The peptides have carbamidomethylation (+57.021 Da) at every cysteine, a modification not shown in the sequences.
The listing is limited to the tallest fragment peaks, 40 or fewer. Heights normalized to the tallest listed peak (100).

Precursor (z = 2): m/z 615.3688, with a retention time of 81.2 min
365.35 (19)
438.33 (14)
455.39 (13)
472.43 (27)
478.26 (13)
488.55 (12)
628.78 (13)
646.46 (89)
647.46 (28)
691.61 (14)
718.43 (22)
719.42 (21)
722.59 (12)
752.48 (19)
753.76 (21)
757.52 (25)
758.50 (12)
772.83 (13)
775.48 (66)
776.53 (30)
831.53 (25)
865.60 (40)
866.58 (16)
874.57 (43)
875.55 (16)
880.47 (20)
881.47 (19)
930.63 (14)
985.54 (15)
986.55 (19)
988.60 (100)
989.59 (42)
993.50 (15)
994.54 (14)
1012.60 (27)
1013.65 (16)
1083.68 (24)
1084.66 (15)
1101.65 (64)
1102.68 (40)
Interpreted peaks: 365.35 (y3 +FAK) | 478.26 (y4 +L) | 646.46 (y6 +PA) | 775.48 (y7 +E) | 874.57 (y8 +V) | 988.60 (y9 +N) | 1101.65 (y10 +L) | 455.39 (b4) | 752.48 (b7 +EPA) | 865.60 (b8 +L) | 1012.60 (b9 +F) | 1083.68 (b10 +A) | 757.52 (y7-H2O) | 438.33 (b4-NH3) | 647.46 (y6 13C) | 776.53 (y7 13C) | 866.58 (b8 13C) | 875.55 (y8 13C) | 989.59 (y9 13C) | 1013.65 (b9 13C) | 1102.68 (y10 13C)
Call: KLNVEPALFAK - 99%
Modified residues: none
Error: +4.1 ppm
Matched intensity: 70%
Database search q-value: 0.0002
Source protein: Molybdopterin oxidoreductase (B9G79_10835, A0A1Z3N9A3)
Organism: Bdellovibrio bacteriovorus
Measured neutral mass: 1228.723 Da
Order not fixed by the main ion series: P6-A7

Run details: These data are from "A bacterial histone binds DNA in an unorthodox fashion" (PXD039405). Proteins were subjected to digestion with trypsin. Note that fragmentation was by CID. MS2 resolution: low (0.5 m/z tolerance).